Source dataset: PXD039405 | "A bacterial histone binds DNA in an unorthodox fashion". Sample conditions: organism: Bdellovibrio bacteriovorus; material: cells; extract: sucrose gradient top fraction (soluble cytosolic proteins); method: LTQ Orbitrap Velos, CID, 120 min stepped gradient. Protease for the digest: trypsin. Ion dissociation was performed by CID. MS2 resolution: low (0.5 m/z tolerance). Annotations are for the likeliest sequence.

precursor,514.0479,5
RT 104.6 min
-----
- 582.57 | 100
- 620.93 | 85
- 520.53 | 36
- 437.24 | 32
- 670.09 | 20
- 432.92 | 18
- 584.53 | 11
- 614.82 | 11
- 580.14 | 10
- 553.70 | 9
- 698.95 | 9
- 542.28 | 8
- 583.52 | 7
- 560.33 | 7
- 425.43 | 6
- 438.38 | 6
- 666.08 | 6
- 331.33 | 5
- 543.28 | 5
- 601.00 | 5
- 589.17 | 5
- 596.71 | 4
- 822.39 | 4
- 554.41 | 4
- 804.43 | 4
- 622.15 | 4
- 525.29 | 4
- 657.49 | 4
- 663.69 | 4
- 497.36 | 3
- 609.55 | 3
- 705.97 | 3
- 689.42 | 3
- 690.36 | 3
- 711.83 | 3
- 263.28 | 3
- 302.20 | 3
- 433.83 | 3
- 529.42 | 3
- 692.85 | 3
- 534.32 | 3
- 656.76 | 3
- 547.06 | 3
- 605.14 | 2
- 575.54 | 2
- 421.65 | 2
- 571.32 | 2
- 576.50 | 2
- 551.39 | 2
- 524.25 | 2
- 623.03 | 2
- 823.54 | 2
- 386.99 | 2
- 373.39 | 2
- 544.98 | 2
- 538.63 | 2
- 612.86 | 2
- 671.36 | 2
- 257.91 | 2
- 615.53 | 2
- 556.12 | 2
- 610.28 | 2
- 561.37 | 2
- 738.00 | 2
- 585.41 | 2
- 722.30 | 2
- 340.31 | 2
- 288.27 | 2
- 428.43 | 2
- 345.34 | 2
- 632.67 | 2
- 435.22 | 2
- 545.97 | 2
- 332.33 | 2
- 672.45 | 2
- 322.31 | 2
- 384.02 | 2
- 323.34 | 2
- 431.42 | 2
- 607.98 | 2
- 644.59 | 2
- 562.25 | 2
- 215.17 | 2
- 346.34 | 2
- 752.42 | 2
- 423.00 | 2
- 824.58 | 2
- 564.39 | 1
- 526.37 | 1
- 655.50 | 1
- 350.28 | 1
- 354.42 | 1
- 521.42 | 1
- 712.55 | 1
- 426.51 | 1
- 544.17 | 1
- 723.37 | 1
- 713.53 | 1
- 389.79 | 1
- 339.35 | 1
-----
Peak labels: y3 425.43; y14^3+ 520.53; y15^3+ 582.57; y16^3+ 620.93; y17^3+ 670.09; y18^3+ 698.95; b6 560.33; b8 822.39; y16-H2O^3+ 614.82; b6-H2O 542.28; y3 isotope 426.51; b6 isotope 561.37; b8 isotope 823.54
Peptide: LTNSGSFDWDISHLADGSTHHLR - near certain
Mods: none
Elemental formula: C111H164N34O37
Bonds covered: 6 of 22
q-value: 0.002
Source protein: Putative fibronectin type III domain protein (Bd2866, Q6MJB5)
Position in protein: 83-105
Precursor neutral mass: 2565.203 Da